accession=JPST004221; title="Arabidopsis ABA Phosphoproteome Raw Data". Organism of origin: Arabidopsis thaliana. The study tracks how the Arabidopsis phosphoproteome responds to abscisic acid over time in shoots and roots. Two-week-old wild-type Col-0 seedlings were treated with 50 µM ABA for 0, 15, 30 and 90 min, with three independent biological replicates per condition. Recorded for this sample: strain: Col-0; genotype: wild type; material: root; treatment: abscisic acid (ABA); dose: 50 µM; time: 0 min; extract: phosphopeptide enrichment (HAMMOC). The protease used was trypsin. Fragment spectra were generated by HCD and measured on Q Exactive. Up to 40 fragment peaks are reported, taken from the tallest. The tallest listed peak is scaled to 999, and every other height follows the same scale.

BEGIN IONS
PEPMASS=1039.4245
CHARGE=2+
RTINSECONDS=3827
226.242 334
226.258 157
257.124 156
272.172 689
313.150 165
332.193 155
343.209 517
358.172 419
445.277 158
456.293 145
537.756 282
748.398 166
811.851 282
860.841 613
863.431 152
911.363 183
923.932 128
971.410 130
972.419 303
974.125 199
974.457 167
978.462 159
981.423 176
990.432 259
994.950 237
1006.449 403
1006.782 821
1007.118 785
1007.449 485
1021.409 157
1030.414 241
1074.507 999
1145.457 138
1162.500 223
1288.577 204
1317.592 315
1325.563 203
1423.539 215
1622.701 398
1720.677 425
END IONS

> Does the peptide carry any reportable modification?
Yes (phosphorylation on S10).

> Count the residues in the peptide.
The peptide is 18 residues long.

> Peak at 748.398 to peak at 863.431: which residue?
The residue mass of aspartate (D) is 115.027, which matches the gap of 115.033.

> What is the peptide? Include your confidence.
- AANTPAEYDS[Phospho]DDEYLAPR (confidence 0.99)

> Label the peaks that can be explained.
257.124 b(3)
272.172 y(2)
313.150 internal NTP
343.209 y(3)
358.172 b(4)
456.293 y(4)
748.398 y(6)
811.851 y(14)-H3PO4++
860.841 y(14)++
863.431 y(7)
911.363 y(15)++
978.462 y(8)
990.432 precursor-H3PO4++
1030.414 precursor-H2O++
1145.457 y(9)
1162.500 y(10)-H3PO4
1325.563 y(11)-H3PO4
1423.539 y(11)
1622.701 y(14)-H3PO4
1720.677 y(14)

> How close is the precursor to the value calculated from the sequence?
Computed m/z 1039.4230, giving +1.5 ppm error.

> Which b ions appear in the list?
b3 and b4.